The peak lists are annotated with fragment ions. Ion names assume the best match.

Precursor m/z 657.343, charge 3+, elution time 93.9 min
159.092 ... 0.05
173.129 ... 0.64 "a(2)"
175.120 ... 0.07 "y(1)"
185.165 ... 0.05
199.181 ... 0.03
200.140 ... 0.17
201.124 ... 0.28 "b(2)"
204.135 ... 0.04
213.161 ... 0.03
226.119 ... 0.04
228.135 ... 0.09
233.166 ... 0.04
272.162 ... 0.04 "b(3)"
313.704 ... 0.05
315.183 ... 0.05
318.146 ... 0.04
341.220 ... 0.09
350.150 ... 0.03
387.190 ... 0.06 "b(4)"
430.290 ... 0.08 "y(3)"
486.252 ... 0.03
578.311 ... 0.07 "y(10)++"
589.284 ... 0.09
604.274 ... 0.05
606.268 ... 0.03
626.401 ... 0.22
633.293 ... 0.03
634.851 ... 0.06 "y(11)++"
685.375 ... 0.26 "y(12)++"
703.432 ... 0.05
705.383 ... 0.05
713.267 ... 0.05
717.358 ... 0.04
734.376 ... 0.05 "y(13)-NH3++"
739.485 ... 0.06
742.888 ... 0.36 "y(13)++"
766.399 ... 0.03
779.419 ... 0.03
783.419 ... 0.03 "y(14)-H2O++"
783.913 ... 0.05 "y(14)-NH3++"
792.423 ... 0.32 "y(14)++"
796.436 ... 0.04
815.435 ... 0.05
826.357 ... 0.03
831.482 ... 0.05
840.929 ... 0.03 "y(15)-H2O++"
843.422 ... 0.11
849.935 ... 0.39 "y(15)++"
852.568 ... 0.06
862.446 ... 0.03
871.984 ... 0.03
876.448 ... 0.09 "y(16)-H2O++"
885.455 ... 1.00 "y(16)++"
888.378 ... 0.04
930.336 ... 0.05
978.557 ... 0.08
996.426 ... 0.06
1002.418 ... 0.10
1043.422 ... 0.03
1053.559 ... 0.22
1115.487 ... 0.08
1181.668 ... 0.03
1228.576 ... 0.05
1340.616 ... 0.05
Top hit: SLADVDTILAHTMGDVRR
Reliability: 0.99
Modifications: none
Bonds covered: 9 of 17
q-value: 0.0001
Protein match: Laminin subunit beta-2 (Lamb2, Q61292)
Residues: 1566-1583
Organism: Mus musculus

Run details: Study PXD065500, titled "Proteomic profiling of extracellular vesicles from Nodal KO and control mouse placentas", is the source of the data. The sample was obtained from Mus musculus. Sample details: material: placental extracellular vesicles; time: embryonic day 10.5; extract: size exclusion chromatography EVs, gel band. For digestion, trypsin was used. Note that the instrument was Orbitrap Fusion.